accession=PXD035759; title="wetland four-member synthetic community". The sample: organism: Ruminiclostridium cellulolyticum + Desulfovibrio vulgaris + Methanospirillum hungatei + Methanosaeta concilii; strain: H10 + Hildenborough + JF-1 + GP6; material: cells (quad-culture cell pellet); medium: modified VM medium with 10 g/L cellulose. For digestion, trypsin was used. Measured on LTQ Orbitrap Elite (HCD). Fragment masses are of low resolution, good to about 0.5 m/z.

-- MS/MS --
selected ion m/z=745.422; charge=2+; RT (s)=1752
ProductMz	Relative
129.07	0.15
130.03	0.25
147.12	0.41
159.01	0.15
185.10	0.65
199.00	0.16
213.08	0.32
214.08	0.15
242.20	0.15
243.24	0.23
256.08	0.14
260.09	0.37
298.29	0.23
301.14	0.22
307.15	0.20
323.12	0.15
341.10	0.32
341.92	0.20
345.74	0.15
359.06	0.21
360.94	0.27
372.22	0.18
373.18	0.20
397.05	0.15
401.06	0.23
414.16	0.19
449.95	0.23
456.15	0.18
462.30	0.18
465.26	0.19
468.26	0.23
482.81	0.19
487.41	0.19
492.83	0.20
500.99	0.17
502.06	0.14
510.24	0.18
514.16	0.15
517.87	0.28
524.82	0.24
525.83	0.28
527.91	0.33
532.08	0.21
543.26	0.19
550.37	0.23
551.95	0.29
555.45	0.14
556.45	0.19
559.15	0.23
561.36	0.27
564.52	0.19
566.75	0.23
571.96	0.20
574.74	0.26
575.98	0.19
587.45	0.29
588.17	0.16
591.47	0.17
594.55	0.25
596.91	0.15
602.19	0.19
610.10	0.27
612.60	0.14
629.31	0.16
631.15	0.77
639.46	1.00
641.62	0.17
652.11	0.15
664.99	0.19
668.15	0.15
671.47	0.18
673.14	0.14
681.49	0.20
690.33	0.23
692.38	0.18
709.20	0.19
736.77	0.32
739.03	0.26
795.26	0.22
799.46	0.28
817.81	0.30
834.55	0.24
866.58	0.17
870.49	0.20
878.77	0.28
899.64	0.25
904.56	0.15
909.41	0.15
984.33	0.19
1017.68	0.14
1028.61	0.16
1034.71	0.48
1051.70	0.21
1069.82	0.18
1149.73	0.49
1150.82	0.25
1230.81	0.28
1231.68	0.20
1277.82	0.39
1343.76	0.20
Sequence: VIQDAETGRFILK
Confidence in the match: secure
Other possibilities: -
Modifications: none; Elemental formula: C67H112N18O20; Calculated mass: 1488.8300 Da; Explained intensity: 32%; Bonds covered: 7 of 12; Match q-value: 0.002; Protein: tRNA-specific 2-thiouridylase MnmA (mnmA, B8I3D5); Position in protein: 134-146; Organism: Ruminiclostridium cellulolyticum; Neutral mass: 1488.829 Da; Stretches of unproven order: V1-I2, A5-E6, T7-F10
Fragment matches:
m/z 147.12: y1
m/z 260.09: y2
m/z 373.18: y3
m/z 834.55: y7
m/z 1034.71: y9
m/z 517.87: y9²⁺
m/z 1149.73: y10
m/z 1277.82: y11
m/z 639.46: y11²⁺
m/z 213.08: b2
m/z 341.10: b3
m/z 456.15: b4
m/z 1230.81: b11
m/z 1343.76: b12
m/z 129.07: y1-H2O
m/z 242.20: y2-H2O
m/z 243.24: y2-NH3
m/z 323.12: b3-H2O
m/z 510.24: b5-NH3
m/z 185.10: a2
m/z 736.77: prec-H2O²⁺
m/z 1150.82: y10 13C
m/z 1231.68: b11 13C